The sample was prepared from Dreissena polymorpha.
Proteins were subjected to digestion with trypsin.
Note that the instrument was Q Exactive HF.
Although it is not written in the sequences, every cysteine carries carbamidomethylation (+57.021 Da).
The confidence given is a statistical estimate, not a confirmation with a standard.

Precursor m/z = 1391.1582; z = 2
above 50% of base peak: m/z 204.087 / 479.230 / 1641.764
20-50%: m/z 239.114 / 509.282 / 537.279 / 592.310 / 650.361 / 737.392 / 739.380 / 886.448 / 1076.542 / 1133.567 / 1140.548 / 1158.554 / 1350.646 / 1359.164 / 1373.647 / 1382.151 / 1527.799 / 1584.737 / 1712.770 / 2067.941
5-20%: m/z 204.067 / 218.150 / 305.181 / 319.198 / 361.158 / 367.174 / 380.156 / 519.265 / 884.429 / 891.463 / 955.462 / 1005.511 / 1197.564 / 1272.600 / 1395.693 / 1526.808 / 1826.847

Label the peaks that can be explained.
218.150 → y2+
239.114 → b2+
319.198 → y3+
367.174 → b4+
479.230 → y4+
509.282 → a6+
519.265 → b6-H2O+
537.279 → b6+
592.310 → y5+
650.361 → b7+
737.392 → b8+
739.380 → y6+
884.429 → b9+
886.448 → y7+
891.463 → b10-CH4SO+
955.462 → b10+
1005.511 → b11-CH4SO+
1076.542 → b12-CH4SO+
1133.567 → b13-CH4SO+
1140.548 → b12+
1158.554 → y10+
1197.564 → b13+
1272.600 → y11+
1359.164 → precursor-CH4SO++
1373.647 → y12+
1382.151 → precursor-H2O++
1584.737 → y14+
1641.764 → y15+
1826.847 → y17+
2067.941 → y20-CH4SO+

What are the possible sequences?
HTGAGILSM[Oxidation]ANAGPNTNGSQFFLCTAK
Confidence in the match: firm